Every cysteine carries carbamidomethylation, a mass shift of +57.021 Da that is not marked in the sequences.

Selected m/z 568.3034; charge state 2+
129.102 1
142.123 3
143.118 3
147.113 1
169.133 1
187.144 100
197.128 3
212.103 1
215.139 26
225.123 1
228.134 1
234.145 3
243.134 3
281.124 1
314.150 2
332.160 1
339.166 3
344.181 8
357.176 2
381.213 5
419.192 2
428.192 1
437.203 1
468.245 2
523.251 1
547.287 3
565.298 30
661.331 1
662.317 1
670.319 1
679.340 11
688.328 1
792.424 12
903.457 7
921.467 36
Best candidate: TIELNPSFSK, 99%
Error: +0.1 ppm
Bonds covered: 8 of 9
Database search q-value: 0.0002
Protein match: Molecular co-chaperone STI1 (A0A0F7SZ19)
Residues: 64-73
Organism: Phaffia rhodozyma
Observed mass: 1134.592 Da
Residues whose order the peaks leave open: T1-I2
Identified fragments: y1-H2O+ (129.102); y1+ (147.113); a2+ (187.144); b2-H2O+ (197.128); int. NP (212.103); b2+ (215.139); int. IE-H2O (225.123); int. LN (228.134); y2+ (234.145); int. IE (243.134); int. PSF-H2O (314.150); int. PSF (332.160); int. ELN-H2O (339.166); b3+ (344.181); int. ELN (357.176); y3+ (381.213); int. PSFS (419.192); y4+ (468.245); y5-H2O+ (547.287); y5+ (565.298); y6-H2O+ (661.331); y6-NH3+ (662.317); y6+ (679.340); y7+ (792.424); y8-H2O+ (903.457); y8+ (921.467)

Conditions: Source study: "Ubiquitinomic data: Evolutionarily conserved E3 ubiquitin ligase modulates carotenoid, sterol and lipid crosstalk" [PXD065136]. Organism(s): Phaffia rhodozyma. The sample: strain: CBS 6938; genotype: wild type; material: cells; time: 12 h culture; extract: K-ε-GG ubiquitin remnant peptide enrichment. Peptides were produced with trypsin as the protease. MS/MS on Q Exactive HF-X, fragmentation by HCD.